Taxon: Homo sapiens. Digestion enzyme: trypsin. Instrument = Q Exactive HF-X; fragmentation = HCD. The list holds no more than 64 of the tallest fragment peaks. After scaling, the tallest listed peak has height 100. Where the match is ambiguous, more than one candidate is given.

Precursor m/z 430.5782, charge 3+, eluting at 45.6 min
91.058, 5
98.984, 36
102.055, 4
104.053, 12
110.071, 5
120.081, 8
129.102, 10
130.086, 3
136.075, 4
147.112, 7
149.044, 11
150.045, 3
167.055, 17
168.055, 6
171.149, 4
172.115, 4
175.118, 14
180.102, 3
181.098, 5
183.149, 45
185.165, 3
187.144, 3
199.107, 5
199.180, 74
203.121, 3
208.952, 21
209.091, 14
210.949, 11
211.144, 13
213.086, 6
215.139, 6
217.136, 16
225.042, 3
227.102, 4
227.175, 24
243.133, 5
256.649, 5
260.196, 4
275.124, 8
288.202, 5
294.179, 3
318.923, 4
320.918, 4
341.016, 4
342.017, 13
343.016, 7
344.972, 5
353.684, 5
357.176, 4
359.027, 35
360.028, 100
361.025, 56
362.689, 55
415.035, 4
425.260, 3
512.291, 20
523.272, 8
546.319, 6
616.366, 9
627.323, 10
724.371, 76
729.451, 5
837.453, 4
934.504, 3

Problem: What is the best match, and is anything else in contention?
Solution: LIEPIPDSHIR
Estimated confidence: 99%

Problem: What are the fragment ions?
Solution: [(102.055, "E immonium"), (110.071, "H immonium"), (175.118, "y1"), (199.180, "a2"), (227.175, "b2"), (256.649, "y4^2"), (288.202, "y2"), (353.684, "y6-18^2"), (362.689, "y6^2"), (425.260, "y3"), (512.291, "y4"), (523.272, "y9-18^2"), (627.323, "y5"), (724.371, "y6"), (837.453, "y7"), (934.504, "y8")]